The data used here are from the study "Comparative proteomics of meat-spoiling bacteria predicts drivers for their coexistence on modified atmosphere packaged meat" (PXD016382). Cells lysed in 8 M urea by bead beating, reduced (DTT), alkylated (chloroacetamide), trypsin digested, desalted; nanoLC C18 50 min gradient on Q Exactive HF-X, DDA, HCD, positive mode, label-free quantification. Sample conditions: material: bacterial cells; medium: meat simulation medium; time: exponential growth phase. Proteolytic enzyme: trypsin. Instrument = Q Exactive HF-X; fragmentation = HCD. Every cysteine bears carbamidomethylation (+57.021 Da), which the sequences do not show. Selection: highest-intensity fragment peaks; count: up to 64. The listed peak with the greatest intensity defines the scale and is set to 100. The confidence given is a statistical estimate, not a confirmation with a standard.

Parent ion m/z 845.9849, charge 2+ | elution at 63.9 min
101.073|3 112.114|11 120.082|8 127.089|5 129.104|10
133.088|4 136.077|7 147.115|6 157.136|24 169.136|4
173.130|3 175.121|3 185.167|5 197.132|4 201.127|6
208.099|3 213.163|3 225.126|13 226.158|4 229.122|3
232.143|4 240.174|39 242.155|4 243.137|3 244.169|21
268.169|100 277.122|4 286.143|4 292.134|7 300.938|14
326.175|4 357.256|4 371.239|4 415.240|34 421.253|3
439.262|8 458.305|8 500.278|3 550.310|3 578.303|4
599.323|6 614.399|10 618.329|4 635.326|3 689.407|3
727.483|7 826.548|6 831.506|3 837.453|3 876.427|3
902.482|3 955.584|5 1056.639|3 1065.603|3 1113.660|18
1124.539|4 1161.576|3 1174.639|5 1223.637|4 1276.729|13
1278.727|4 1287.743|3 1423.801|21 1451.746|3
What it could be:
1. [+26.0157]-IQFYGTEVIGVTLPK	85%
Modified residues: an acetaldehyde adduct on the N-terminus
Calculated monoisotopic mass: 1689.9342 Da
Precursor error: +12.5 ppm
Share of listed intensity explained: 68%
Backbone bonds with an ion: 12 of 14
From protein: Elongation factor P (efp, A0A1D2LCJ3)
Position in protein: 113-127
Protein's organism: Brochothrix thermosphacta
Peak labels: {"y1 +K": 147.12, "y2 +P": 244.17, "y3 +L": 357.26, "y4 +T": 458.31, "y6 +GV": 614.40, "y7 +I": 727.48, "y8 +V": 826.55, "y9 +E": 955.58, "y10 +T": 1056.64, "y11 +G": 1113.66, "y12 +Y": 1276.73, "y13 +F": 1423.80, "b2 +[+26.0157]-IQ": 268.17, "b3 +F": 415.24, "b4 +Y": 578.30, "b5 +G": 635.33, "y1-H2O": 129.10, "y2-H2O": 226.16, "a1": 112.11, "a2": 240.17, "a4": 550.31, "internal VT-CO": 173.13, "internal VI-CO": 185.17, "internal VT": 201.13, "internal VI": 213.16, "internal EV": 229.12, "imm. Q": 101.07, "imm. F": 120.08, "imm. Y": 136.08}